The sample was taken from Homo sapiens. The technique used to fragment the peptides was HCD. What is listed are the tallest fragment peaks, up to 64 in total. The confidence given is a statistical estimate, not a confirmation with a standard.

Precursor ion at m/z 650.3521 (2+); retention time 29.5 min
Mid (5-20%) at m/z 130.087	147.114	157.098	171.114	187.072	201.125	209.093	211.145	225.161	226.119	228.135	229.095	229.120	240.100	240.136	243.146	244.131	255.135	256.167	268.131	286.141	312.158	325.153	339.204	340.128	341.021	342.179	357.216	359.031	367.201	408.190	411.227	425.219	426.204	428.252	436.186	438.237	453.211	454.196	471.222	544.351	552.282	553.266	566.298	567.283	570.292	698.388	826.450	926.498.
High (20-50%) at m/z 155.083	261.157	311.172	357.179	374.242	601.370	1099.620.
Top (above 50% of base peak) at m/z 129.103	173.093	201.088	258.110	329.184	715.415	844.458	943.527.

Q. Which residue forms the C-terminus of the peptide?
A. The residue is lysine (K).

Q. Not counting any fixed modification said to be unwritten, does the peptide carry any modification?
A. No, none to report.

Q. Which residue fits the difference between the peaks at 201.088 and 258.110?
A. A gap of 57.022 fits glycine (G), residue mass 57.021.

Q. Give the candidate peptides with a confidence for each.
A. AEGVVENGGIINK (prob. 99%)

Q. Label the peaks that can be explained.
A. 129.10 (y1-H2O) | 130.09 (y1-NH3) | 147.11 (y1) | 157.10 (internal GV) | 171.11 (internal GI) | 173.09 (a2) | 187.07 (internal EG) | 201.09 (b2) | 201.13 (internal VE-CO) | 228.14 (internal IN) | 229.10 (internal NGG) | 229.12 (internal VE) | 240.10 (b3-H2O) | 243.15 (y2-H2O) | 244.13 (y2-NH3) | 256.17 (internal GVV) | 258.11 (b3) | 261.16 (y2) | 268.13 (internal EGV-H2O) | 286.14 (internal EGV) | 329.18 (a4) | 342.18 (internal NGGI) | 357.18 (b4) | 357.22 (y3-NH3) | 374.24 (y3) | 438.24 (b5-H2O) | 544.35 (y5) | 567.28 (b6-H2O) | 601.37 (y6) | 698.39 (y7-NH3) | 715.42 (y7) | 826.45 (y8-H2O) | 844.46 (y8) | 926.50 (y9-NH3) | 943.53 (y9) | 1099.62 (y11)

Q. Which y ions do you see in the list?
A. y1, y2, y3, y5, y6, y7, y8, y9 and y11.

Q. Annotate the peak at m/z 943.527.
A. Assignment for m/z 943.527: y9, i.e. the last 9 residues (VENGGIINK), charge 1+.

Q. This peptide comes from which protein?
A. Translation initiation factor eIF2B subunit alpha (EIF2B1, Q14232), residues 197 to 209.